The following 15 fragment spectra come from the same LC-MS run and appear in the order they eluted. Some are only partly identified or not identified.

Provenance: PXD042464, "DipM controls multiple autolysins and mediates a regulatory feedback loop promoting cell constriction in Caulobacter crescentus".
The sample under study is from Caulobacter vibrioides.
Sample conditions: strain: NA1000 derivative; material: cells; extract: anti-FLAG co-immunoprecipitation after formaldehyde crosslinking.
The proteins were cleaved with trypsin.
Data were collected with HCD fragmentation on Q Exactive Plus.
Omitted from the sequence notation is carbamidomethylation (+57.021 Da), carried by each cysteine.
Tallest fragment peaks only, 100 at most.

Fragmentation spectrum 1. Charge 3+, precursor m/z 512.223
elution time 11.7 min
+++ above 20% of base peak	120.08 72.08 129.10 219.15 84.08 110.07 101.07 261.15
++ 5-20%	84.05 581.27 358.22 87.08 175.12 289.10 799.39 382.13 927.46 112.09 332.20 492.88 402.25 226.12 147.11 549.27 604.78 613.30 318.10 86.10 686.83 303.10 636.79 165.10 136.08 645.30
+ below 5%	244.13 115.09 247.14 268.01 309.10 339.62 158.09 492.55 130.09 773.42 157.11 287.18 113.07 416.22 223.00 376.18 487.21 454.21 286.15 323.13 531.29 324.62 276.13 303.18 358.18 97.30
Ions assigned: no ion series assigned
Best match: not identified

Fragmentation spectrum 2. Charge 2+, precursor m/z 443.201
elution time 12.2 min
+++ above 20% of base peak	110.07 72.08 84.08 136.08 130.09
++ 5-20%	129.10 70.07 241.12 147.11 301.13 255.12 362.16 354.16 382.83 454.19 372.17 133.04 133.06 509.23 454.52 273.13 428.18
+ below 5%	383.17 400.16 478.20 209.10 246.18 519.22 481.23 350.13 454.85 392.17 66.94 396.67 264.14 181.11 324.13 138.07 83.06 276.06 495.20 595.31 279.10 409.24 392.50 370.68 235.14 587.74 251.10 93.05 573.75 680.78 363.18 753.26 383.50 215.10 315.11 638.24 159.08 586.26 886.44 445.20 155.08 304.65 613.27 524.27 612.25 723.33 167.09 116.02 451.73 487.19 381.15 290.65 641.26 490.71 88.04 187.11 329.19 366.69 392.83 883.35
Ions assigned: no ion series assigned
Best match: unidentified

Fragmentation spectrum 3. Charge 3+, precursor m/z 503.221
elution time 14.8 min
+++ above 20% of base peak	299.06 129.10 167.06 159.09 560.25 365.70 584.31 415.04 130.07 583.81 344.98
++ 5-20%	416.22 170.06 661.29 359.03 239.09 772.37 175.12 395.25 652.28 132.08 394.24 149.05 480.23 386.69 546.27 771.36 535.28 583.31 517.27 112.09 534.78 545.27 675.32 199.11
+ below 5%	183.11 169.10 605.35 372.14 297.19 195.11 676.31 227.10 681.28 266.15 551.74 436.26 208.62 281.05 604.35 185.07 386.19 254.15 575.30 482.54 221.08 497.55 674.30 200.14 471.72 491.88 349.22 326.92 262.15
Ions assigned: no ion series assigned
Best match: no confident match

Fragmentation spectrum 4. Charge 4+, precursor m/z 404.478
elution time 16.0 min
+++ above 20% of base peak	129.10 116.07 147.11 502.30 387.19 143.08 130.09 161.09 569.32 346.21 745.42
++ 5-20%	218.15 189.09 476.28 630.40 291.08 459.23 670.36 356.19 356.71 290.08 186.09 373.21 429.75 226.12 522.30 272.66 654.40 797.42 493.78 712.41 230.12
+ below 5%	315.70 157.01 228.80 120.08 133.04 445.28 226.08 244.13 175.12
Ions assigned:
* 147.11 = y1+ +K
* 522.30 = y4+ +VFE
* 143.08 = b2+ +AA
* 244.13 = b3+ +T
* 670.36 = b12++
* 129.10 = y1-H2O+
* 130.09 = y1-NH3+
* 226.12 = b3-H2O+
* 120.08 = imm F
Best match: AATEKKVLHDVFEK (confidence 70%)

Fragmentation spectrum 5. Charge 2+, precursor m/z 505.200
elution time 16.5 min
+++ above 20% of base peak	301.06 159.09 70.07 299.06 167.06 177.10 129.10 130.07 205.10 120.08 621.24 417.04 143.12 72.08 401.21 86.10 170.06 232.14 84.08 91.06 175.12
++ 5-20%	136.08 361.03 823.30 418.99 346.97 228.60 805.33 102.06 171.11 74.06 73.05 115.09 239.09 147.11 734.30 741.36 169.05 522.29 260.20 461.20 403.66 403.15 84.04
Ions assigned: no ion series assigned
Best match: unidentified

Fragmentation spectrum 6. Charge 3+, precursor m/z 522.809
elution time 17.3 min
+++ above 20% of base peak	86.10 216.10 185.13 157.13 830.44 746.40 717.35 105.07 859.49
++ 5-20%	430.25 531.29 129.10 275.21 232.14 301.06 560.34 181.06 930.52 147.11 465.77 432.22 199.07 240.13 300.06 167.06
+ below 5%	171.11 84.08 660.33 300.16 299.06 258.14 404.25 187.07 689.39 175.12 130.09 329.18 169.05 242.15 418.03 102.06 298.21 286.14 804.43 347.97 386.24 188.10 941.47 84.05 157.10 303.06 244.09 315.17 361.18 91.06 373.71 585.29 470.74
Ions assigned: no ion series assigned
Best match: unknown
Part of the spectrum fits: LALGEGVEKK, 2+, precursor 522.31. Ions: y1+ 147.11, b2+ 185.13, y2+ 275.21, b3+ 298.21, y3+ 404.25, y5+ 560.34, y6+ 689.39, y7+ 746.40, y8+ 859.49, y9+ 930.52

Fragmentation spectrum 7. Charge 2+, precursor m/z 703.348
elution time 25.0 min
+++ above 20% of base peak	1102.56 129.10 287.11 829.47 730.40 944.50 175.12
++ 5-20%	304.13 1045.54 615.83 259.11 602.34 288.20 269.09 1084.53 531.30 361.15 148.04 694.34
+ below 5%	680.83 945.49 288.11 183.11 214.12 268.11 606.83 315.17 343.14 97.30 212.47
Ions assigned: no ion series assigned
Best match: none found

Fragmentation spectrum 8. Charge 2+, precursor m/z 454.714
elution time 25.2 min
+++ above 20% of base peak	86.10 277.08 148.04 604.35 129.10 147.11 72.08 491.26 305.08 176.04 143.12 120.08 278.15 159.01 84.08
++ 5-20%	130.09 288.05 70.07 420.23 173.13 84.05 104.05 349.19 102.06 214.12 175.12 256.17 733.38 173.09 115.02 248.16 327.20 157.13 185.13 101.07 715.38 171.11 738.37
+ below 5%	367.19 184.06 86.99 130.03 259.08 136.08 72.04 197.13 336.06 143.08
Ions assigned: no ion series assigned
Best match: unknown

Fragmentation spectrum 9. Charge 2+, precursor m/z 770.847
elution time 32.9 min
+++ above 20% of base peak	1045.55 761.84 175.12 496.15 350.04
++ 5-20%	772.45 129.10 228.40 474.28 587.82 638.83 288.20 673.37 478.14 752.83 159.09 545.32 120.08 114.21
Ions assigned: no ion series assigned
Best match: none found

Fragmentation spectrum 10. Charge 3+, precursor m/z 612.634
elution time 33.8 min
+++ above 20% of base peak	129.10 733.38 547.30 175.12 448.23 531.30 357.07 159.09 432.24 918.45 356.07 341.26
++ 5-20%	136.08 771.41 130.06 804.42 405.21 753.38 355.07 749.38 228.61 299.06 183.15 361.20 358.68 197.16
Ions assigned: no ion series assigned
Best match: not identified

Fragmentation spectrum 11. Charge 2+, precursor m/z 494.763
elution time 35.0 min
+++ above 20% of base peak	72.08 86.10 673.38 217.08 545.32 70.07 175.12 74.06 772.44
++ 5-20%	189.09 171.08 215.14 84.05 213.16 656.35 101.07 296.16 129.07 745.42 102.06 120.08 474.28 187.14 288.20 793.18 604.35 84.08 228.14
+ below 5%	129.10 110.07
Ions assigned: no ion series assigned
Best match: no reliable match

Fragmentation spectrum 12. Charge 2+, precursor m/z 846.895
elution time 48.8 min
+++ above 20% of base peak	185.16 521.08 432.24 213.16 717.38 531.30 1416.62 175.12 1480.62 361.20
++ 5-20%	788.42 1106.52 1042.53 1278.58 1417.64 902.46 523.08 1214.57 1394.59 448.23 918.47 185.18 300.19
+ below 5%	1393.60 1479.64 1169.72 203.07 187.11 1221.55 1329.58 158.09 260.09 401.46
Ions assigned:
* 175.12 = y1+ +R
* 361.20 = y2+ +W
* 432.24 = y3+ +A
* 531.30 = y4+ +V
* 717.38 = y5+ +W
* 788.42 = y6+ +A
* 902.46 = y7+ +N
* 1106.52 = y9+ +GM[+15.9949]
* 1479.64 = y13+
* 213.16 = b2+ +IV
* 300.19 = b3+ +S
* 158.09 = y1-NH3+
* 1042.53 = y9-CH4SO+
* 185.16 = a2+
* 187.11 = internal VS
* 203.07 = internal SD
* 260.09 = internal SDG
Best match: IVSDGNGM[+15.9949]NAWVAWR at M+1 (confidence 90%)
Formula: C74H110N22O22S
Calculated monoisotopic mass: 1690.7886 Da
Bonds covered: 10 of 14

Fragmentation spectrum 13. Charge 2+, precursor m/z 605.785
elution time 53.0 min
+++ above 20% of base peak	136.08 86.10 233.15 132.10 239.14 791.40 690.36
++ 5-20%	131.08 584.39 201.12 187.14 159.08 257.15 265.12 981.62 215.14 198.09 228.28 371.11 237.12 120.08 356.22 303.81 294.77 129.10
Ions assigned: no ion series assigned
Best match: not identified

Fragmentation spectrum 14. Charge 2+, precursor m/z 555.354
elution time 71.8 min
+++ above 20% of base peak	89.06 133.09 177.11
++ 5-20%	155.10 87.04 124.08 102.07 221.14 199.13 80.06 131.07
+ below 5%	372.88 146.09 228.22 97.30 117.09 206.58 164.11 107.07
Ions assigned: no ion series assigned
Best match: not identified

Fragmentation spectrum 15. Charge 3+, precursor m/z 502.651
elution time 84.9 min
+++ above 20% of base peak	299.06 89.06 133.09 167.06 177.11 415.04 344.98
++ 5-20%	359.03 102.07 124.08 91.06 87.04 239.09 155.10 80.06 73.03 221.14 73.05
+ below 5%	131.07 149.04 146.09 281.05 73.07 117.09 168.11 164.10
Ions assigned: no ion series assigned
Best match: none found